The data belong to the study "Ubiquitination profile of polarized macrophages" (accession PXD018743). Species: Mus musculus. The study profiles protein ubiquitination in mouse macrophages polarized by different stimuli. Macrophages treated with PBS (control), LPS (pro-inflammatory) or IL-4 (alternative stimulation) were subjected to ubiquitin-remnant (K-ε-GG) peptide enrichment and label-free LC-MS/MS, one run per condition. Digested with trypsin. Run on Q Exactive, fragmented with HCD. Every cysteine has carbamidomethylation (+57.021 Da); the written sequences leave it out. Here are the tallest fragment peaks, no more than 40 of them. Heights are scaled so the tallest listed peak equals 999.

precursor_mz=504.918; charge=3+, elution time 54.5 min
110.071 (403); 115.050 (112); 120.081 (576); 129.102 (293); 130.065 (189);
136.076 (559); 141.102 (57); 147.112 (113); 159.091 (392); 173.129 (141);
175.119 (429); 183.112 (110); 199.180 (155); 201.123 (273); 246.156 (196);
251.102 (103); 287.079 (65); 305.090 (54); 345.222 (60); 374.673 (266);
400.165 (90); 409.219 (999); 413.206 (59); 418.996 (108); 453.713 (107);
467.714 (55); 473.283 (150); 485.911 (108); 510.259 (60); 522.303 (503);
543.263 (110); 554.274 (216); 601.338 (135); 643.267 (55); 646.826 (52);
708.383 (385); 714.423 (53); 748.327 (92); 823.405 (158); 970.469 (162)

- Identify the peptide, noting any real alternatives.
  1) YK[+114.0429]HFDWLYAR	99%

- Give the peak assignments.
  409.219  y3
120.081  immonium F
136.076  immonium Y
522.303  y4
175.119  y1
110.071  immonium H
159.091  immonium W
708.383  y5
554.274  y8 2+
246.156  y2
970.469  y7
823.405  y6
543.263  b3

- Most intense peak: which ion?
  m/z 409.219 is identified as y3, representing the last 3 residues (YAR), charge 1+.

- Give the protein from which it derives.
  Sorting nexin-18 (Snx18, Q91ZR2), residues 303 to 312.